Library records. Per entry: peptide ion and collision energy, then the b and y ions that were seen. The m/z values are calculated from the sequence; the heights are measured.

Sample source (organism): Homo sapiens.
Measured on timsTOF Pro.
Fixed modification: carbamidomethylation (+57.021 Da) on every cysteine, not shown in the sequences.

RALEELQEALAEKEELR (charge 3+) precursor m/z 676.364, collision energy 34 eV
288.203;565 = y2
341.230;649 = b3
485.254;985 = b8^2
529.796;855 = y9^2
599.315;679 = b5
674.383;634 = y5
677.354;1000 = b12^2
712.399;618 = b6
803.426;489 = y6
840.457;626 = b7
874.463;863 = y7
987.547;748 = y8
1040.537;92 = b9
1058.584;473 = y9
1187.627;420 = y10

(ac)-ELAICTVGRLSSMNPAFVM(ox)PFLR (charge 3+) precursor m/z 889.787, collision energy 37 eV
578.313;722 = b10^2
604.318;1000 = y10^2
713.354;667 = y12^2
756.871;722 = y13^2
813.413;492 = y14^2
829.412;397 = b7
1155.619;71 = b10
1156.589;849 = y20^2

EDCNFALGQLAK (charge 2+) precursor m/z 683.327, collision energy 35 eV
459.293;1000 = y4
516.314;663 = y5
519.150;775 = b4
629.398;812 = y6
666.219;513 = b5
700.435;987 = y7
847.504;488 = y8

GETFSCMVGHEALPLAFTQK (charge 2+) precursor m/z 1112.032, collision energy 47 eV
376.219;1000 = y3
523.287;592 = y4
594.325;592 = y5
804.461;512 = y7
813.291;213 = b7
917.545;333 = y8
988.583;454 = y9
1117.625;856 = y10
1235.482;517 = b11
1254.684;328 = y11
1306.519;644 = b12
1311.706;328 = y12
1419.603;356 = b13
1629.740;241 = b15
1701.845;224 = y15

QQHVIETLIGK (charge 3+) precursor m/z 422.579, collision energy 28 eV
317.218;665 = y3
368.193;375 = b6^2
394.183;1000 = b3
430.302;505 = y4
475.259;100 = b8^2
493.252;295 = b4
531.350;275 = y5
606.336;900 = b5
660.393;410 = y6
735.378;670 = b6
836.426;395 = b7

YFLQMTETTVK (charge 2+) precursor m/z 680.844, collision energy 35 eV
311.139;427 = b2
448.277;580 = y4
552.282;634 = b4
577.319;656 = y5
678.367;641 = y6
809.407;389 = y7
913.412;420 = b7
937.466;1000 = y8
1050.550;374 = y9
1197.618;863 = y10

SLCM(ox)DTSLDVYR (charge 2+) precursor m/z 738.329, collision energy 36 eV
338.182;891 = y2
361.154;555 = b3
437.251;743 = y3
665.362;891 = y5
724.264;505 = b6
752.394;713 = y6
811.296;852 = b7
853.441;1000 = y7
968.468;911 = y8
1115.504;515 = y9
1275.534;723 = y10

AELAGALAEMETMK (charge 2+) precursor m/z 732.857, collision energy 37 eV
201.087;714 = b2
314.171;880 = b3
379.201;1000 = y3
442.230;376 = b5
508.244;542 = y4
513.267;947 = b6
639.284;368 = y5
768.327;233 = y6
839.364;331 = y7
952.448;646 = y8
1023.485;436 = y9
1080.506;451 = y10
1151.543;301 = y11

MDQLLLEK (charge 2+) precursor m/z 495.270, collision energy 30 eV
276.155;738 = y2
375.133;884 = b3
389.239;1000 = y3
488.217;390 = b4
502.324;372 = y4
615.408;419 = y5
743.466;686 = y6
858.493;686 = y7

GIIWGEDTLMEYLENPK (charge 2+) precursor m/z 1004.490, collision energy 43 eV
284.197;227 = b3
358.208;606 = y3
470.276;758 = b4
487.251;326 = y4
527.298;591 = b5
600.335;750 = y5
656.340;485 = b6
763.398;545 = y6
771.367;803 = b7
872.415;780 = b8
892.441;1000 = y7
985.499;742 = b9
1023.482;417 = y8
1116.539;212 = b10
1136.566;356 = y9
1237.613;273 = y10
1245.582;530 = b11
1352.640;68 = y11
1408.645;76 = b12
1481.683;402 = y12
1538.704;629 = y13

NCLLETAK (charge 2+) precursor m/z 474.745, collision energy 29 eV
218.150;377 = y2
319.198;373 = y3
388.165;362 = b3
448.240;238 = y4
561.324;1000 = y5
674.408;369 = y6
834.439;235 = y7

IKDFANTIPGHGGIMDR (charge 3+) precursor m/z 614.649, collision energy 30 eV
393.190;198 = y7^2
470.227;983 = y9^2
534.270;517 = y4
577.293;845 = y11^2
591.292;1000 = y5
648.313;198 = y6
785.372;845 = y7
790.409;328 = b7
800.880;207 = y15^2
842.394;862 = y8
903.493;543 = b8
939.447;741 = y9
1057.568;664 = b10